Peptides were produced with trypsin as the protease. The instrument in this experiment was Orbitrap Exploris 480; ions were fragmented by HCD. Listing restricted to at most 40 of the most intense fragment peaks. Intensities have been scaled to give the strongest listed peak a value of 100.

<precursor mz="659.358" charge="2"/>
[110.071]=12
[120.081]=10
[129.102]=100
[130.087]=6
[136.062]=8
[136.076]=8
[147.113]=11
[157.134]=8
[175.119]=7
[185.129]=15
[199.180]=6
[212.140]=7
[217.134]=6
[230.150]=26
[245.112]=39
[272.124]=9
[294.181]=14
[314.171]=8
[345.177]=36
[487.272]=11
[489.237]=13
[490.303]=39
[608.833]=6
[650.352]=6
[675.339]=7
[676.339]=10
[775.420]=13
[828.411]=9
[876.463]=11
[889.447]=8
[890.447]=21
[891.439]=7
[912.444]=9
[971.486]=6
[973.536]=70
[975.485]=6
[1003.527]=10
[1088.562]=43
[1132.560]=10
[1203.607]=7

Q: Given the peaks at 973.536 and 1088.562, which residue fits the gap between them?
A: The difference is 115.026, which corresponds to aspartate (D), residue mass 115.027.

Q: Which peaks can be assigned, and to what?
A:
129.102 y1-H2O
973.536 y9
1088.562 y10
490.303 y4
345.177 b3
230.150 b2
294.181 y2
147.113 y1
487.272 y9++
120.081 Imm-F
828.411 b8
212.140 b2-H2O
608.833 y11++
650.352 precursor-H2O++
130.087 y1-NH3

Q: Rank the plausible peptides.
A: TKDPTDGLPVFK
Conf.: 99%

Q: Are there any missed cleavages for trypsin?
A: Cleavage was missed after K2, for a total of 1.

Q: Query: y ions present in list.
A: y1, y2, y4, y9, y10 and y11.

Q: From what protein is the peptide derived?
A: Uncharacterized protein (Amuc_1731, B2UMJ3), residues 366 to 377.

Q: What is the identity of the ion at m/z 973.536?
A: Ion: y9. m/z: 973.536. Corresponds to the last 9 residues (PTDGLPVFK), charge 1+.